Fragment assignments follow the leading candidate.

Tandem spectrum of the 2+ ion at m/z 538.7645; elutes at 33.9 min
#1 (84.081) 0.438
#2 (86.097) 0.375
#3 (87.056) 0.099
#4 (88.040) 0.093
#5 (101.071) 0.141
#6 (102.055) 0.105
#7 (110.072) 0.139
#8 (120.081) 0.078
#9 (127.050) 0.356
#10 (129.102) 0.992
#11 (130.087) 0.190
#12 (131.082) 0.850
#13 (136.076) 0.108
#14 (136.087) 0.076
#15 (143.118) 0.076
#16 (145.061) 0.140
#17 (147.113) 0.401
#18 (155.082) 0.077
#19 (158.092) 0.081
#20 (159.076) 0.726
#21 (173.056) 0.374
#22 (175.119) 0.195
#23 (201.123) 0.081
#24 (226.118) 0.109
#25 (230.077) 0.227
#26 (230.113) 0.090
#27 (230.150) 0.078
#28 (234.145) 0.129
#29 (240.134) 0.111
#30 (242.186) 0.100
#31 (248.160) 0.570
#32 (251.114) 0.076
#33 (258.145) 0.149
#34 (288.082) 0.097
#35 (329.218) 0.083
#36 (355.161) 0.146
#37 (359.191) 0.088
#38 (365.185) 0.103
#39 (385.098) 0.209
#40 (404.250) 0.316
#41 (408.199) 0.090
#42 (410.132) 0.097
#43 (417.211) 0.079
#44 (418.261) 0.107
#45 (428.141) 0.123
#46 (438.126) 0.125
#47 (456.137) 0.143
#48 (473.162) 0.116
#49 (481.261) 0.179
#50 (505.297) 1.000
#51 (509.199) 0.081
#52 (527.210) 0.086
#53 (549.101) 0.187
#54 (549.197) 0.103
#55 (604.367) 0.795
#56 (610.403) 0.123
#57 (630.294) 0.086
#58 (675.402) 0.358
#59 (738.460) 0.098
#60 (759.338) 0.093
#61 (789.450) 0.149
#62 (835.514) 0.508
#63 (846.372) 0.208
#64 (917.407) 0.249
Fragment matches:
- y1 +K, 147.11
- y2 +T, 248.16
- y4 +GV, 404.25
- y5 +T, 505.30
- y6 +V, 604.37
- y7 +A, 675.40
- y8 +N, 789.45
- b2 +GD, 173.06
- b3 +D, 288.08
- b5 +NA, 473.16
- y1-H2O, 129.10
- y1-NH3, 130.09
- y2-H2O, 230.15
- y3-H2O, 329.22
- b4-NH3, 385.10
- b5-NH3, 456.14
- a2, 145.06
- int(VTG-H2O), 240.13
- int(VTG), 258.15
- int(TGVT), 359.19
- imm. K-NH3, 84.08
- imm. N, 87.06
- imm. D, 88.04
First choice: GDDNAVTGVTK (prob. 0.99)
Modified residues: none | Elemental formula: C43H73N13O19 | Mass error: -0.1 ppm | Intensity explained: 50% | Bond coverage: 8 of 10 | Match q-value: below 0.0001 | Measured neutral mass: 1075.514 Da

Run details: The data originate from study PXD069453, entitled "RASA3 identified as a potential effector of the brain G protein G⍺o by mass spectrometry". Sample species: Mus musculus. Recorded for this sample: material: whole brain lysate immunoprecipitate; treatment: control IgG IP; extract: gel plug in-gel tryptic digest. The digesting enzyme was trypsin. Instrument = Q Exactive Plus.